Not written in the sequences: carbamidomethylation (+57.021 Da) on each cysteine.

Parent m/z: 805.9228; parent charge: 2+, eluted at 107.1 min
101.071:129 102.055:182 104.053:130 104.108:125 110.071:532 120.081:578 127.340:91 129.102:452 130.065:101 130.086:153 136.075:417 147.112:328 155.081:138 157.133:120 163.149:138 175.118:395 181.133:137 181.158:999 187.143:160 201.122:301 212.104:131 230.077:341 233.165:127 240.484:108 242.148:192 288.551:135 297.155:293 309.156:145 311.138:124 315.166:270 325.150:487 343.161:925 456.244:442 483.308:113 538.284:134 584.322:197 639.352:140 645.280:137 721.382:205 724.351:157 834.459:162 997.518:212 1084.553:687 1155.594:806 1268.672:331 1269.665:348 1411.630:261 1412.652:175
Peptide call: [+27.9949]-NSLLASYIHYVFR
Estimated confidence: 0.85
Other candidates: none found
Calculated monoisotopic mass: 1609.8253 Da | Error: +3.6 ppm | Cleavages seen: 9 of 12 | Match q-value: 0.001 | Protein's organism: Homo sapiens | Observed mass: 1609.831 Da | Stretches of unproven order: N1-S2, Y10-F12
Fragment ions: imm(H) 110.071 | imm(F) 120.081 | imm(Y) 136.075 | y1 175.118 | int. SL 201.122 | b2 230.077 | a3 315.166 | b3-H2O 325.150 | b3 343.161 | b4 456.244 | y4 584.322 | y5 721.382 | y6 834.459 | y7 997.518 | y8 1084.553 | y9 1155.594 | y10 1268.672 | y10 13C 1269.665

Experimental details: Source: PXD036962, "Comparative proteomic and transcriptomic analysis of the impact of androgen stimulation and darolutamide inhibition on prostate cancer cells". Source organism: Homo sapiens. Sample details: strain: VCaP; material: prostate cancer cell line. The proteins were cleaved with trypsin. Fragment spectra were generated by HCD and measured on Q Exactive Plus.